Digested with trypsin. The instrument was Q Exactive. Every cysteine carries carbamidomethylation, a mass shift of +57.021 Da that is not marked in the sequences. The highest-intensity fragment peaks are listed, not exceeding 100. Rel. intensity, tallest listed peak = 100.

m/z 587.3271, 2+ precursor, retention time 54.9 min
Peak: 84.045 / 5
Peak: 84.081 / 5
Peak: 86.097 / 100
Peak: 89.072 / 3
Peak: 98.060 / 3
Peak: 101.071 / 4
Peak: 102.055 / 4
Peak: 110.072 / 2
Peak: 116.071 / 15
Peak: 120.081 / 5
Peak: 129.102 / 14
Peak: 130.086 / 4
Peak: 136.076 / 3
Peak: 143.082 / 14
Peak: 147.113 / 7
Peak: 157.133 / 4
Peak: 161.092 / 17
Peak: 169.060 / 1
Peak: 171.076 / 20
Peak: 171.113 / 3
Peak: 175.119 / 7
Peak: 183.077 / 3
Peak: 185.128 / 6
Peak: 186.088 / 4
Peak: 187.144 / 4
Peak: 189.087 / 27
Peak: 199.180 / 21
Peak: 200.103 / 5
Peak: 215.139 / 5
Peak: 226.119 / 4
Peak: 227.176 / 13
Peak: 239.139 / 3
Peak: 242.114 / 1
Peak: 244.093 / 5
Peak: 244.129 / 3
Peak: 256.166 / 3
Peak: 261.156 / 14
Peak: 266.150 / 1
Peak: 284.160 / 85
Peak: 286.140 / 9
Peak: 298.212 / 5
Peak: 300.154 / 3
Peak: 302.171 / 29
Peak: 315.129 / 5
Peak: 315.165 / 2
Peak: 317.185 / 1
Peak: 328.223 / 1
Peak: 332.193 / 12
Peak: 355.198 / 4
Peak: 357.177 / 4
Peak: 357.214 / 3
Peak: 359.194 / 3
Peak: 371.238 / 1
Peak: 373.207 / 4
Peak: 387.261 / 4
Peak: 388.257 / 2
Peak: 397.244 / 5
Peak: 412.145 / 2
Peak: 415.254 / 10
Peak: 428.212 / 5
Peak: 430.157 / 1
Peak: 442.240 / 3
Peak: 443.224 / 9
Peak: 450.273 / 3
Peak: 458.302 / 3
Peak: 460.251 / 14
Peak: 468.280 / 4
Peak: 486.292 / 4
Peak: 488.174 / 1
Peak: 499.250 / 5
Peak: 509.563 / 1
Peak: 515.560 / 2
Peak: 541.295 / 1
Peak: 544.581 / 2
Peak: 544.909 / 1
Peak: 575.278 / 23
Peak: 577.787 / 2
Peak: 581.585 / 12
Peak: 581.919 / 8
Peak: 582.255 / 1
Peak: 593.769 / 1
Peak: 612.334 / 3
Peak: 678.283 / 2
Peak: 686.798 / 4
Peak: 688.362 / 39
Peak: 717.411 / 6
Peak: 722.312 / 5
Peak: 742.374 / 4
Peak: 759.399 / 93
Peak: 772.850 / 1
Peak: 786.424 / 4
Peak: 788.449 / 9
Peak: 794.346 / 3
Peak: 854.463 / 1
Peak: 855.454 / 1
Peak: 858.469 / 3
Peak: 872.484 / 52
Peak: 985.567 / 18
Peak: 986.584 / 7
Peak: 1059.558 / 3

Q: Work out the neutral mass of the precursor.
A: Neutral mass: 1172.640 Da; formula: (m/z − 1.00728) × 2.

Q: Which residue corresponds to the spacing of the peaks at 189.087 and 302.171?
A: The interval measures 113.084 and matches leucine or isoleucine (L/I), residue mass 113.084.

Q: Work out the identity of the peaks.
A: 84.05 [imm. Q-NH3], 84.08 [imm. K-NH3], 86.10 [imm. L/I], 101.07 [imm. Q], 129.10 [y1-H2O], 130.09 [y1-NH3], 147.11 [y1], 157.13 [int. LA-CO], 161.09 [a2], 171.08 [b2-H2O], 185.13 [int. LA], 186.09 [int. AN], 187.14 [int. TL-CO], 189.09 [b2], 199.18 [int. LL-CO], 200.10 [int. QA], 215.14 [int. TL], 227.18 [int. LL], 244.09 [int. DQ], 244.13 [y2-NH3], 261.16 [y2], 284.16 [b3-H2O], 298.21 [int. LLA], 300.15 [int. ALD], 302.17 [b3], 315.13 [int. DQA], 315.17 [y3-NH3], 328.22 [int. TLL], 332.19 [y3], 357.18 [int. LDQ], 387.26 [a4], 397.24 [b4-H2O], 415.25 [b4], 428.21 [int. ALDQ], 442.24 [y4-H2O], 443.22 [y4-NH3], 460.25 [y4], 468.28 [b5-H2O], 486.29 [b5], 575.28 [y5], 688.36 [y6], 742.37 [y7-NH3], 759.40 [y7], 855.45 [y8-NH3], 872.48 [y8], 985.57 [y9]

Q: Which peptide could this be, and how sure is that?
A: STLLALDQANK
Posterior probability: 0.99

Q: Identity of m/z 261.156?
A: The peak at m/z 261.156 comes from y2, that is, the last 2 residues (NK), charge 1+.